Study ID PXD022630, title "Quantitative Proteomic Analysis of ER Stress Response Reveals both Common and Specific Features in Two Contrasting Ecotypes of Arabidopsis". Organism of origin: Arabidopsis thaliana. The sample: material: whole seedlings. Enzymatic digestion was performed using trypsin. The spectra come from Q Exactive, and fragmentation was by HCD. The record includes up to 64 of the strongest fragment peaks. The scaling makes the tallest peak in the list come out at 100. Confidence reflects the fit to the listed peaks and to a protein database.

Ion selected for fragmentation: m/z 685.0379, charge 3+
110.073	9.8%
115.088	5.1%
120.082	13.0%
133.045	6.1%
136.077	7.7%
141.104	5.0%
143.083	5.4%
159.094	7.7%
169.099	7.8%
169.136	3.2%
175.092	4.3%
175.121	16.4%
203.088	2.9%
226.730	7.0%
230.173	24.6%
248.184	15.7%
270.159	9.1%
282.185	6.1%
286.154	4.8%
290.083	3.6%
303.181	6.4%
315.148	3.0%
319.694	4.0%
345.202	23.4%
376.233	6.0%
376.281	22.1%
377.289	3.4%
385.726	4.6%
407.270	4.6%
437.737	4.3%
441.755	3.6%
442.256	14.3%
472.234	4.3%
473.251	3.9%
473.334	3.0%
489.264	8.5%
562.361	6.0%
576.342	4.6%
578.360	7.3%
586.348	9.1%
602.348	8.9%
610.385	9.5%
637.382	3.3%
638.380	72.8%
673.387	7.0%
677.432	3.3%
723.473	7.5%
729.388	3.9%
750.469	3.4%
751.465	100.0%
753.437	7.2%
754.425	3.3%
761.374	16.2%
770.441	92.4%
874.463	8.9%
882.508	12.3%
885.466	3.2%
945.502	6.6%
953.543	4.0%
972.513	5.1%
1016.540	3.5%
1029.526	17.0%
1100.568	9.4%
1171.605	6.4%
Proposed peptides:
1. (tmt)-DPPVLMAAGSDPALWQR (confidence 99%)
Formula: C89[13C]4H146N23[15N]O26S
Precursor error: +12.3 ppm
Backbone bonds with an ion: 14 of 16
Precursor neutral mass: 2052.092 Da
Identified fragments: 115.088 (internal AA-CO); 141.104 (internal PA-CO); 143.083 (internal AA); 159.094 (W immonium); 169.099 (internal PA); 175.092 (internal MA-CO); 175.121 (y1); 203.088 (internal MA); 230.173 (cleaved tag); 282.185 (internal PAL); 286.154 (y2-NH3); 303.181 (y2); 315.148 (internal WQ); 345.202 (b1); 385.726 (y6^2); 407.270 (internal PPVL); 442.256 (b2); 472.234 (y3-NH3); 489.264 (y3); 602.348 (y4); 610.385 (a4); 638.380 (b4); 673.387 (y5); 723.473 (a5); 751.465 (b5); 770.441 (y6); 882.508 (b6); 885.466 (y7); 953.543 (b7); 1029.526 (y9); 1100.568 (y10); 1171.605 (y11)